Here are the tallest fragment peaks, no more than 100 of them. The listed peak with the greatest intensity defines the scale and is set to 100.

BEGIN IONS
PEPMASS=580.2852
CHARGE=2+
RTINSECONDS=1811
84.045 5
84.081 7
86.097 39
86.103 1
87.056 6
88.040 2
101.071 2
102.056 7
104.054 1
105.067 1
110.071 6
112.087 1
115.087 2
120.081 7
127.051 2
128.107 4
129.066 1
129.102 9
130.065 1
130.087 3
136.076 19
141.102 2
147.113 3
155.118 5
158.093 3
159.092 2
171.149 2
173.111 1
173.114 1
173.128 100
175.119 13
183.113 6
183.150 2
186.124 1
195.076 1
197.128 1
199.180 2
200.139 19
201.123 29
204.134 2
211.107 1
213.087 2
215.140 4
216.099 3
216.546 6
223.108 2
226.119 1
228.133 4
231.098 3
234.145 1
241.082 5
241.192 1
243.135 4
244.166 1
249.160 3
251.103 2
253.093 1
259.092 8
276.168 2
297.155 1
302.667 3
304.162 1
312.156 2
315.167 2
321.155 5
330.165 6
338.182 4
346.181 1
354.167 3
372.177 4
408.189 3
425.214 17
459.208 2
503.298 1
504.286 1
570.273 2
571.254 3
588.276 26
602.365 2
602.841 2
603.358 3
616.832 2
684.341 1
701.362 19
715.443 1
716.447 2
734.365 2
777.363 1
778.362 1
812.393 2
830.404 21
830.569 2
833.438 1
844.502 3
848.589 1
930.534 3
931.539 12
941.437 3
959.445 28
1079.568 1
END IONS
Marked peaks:
* 175.119 = y1+ +R
* 338.182 = y2+ +Y
* 425.214 = y3+ +S
* 588.276 = y4+ +Y
* 701.362 = y5+ +L
* 830.404 = y6+ +E
* 959.445 = y7+ +E
* 201.123 = b2+ +SL
* 330.165 = b3+ +E
* 459.208 = b4+ +E
* 158.093 = y1-NH3+
* 321.155 = y2-NH3+
* 408.189 = y3-NH3+
* 571.254 = y4-NH3+
* 684.341 = y5-NH3+
* 812.393 = y6-H2O+
* 941.437 = y7-H2O+
* 183.113 = b2-H2O+
* 312.156 = b3-H2O+
* 173.128 = a2+
* 215.140 = internal-LE-CO
* 223.108 = internal-YS-CO
* 231.098 = internal-EE-CO
* 241.082 = internal-EE-H2O
* 243.135 = internal-LE
* 251.103 = internal-YS
* 259.092 = internal-EE
* 354.167 = internal-LEE-H2O
* 372.177 = internal-LEE
* 84.045 = immonium E-H2O
* 86.097 = immonium L/I
* 102.056 = immonium E
* 112.087 = immonium R-NH3
* 136.076 = immonium Y
ID: SLEELYSYR - 99%
Modified residues: none
Mass error: +0.1 ppm
Share of listed intensity explained: 69%
Order not shown by the fragments: S1-L2

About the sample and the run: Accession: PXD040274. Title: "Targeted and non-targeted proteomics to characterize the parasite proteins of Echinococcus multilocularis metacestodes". Origin (species): Echinococcus multilocularis. Sample details: material: metacestode vesicle tissue; method: nanoLC C18, Q Exactive, data-dependent label-free. Digestion protease: trypsin. Frag. method: HCD.